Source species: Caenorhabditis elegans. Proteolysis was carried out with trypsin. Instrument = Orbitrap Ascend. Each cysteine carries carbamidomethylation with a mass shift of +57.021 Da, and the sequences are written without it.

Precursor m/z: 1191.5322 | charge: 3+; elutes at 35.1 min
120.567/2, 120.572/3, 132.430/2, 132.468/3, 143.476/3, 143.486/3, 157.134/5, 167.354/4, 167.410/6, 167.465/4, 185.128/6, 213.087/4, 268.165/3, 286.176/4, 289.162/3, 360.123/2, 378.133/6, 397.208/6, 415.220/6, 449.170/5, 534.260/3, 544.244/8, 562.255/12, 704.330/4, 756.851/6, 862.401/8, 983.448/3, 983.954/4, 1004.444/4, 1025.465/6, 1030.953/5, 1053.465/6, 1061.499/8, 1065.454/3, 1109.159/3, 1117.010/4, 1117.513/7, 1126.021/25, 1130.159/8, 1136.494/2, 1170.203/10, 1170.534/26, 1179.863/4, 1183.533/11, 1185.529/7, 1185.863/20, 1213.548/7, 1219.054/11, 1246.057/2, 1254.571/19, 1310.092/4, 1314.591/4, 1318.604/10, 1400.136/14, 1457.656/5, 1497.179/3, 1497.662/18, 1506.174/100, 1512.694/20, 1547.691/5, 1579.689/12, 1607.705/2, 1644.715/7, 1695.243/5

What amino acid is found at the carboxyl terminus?
Arginine [R].

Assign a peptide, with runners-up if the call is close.
ALTEM(+15.99)PDYQAADERPNNQPTTSTYGTANTENR
Reliability: almost certain
Not ruled out: none found

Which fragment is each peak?
157.134 = a(2), 185.128 = b(2), 213.087 = PD internal, 268.165 = b(3)-18, 286.176 = b(3), 289.162 = y(2), 360.123 = M(+15.99)PD internal, 378.133 = TEM(+15.99) internal, 397.208 = b(4)-18, 415.220 = b(4), 534.260 = a(5), 544.244 = b(5)-18, 562.255 = b(5), 704.330 = y(6), 756.851 = y(14)^2, 862.401 = y(8), 983.448 = y(18)^2, 983.954 = y(18)^2 M+1, 1025.465 = y(9), 1030.953 = b(18)^2, 1061.499 = y(19)^2, 1065.454 = b(9), 1117.010 = y(20)-18^2, 1117.513 = y(20)-17^2, 1126.021 = y(20)^2, 1130.159 = y(30)^3, 1136.494 = b(10), 1170.203 = p-64^3, 1170.534 = p-64^3 M+1, 1183.533 = y(21)^2, 1185.529 = p-18^3, 1185.863 = p-17^3, 1213.548 = y(11), 1219.054 = y(22)^2, 1246.057 = y(23)-17^2, 1254.571 = y(23)^2, 1310.092 = y(24)-17^2, 1314.591 = y(12), 1318.604 = y(24)^2, 1400.136 = y(25)^2, 1457.656 = y(26)^2, 1497.179 = y(27)-18^2, 1497.662 = y(27)-17^2, 1506.174 = y(27)^2, 1512.694 = y(14), 1547.691 = y(28)-64^2, 1579.689 = y(28)^2, 1607.705 = b(14)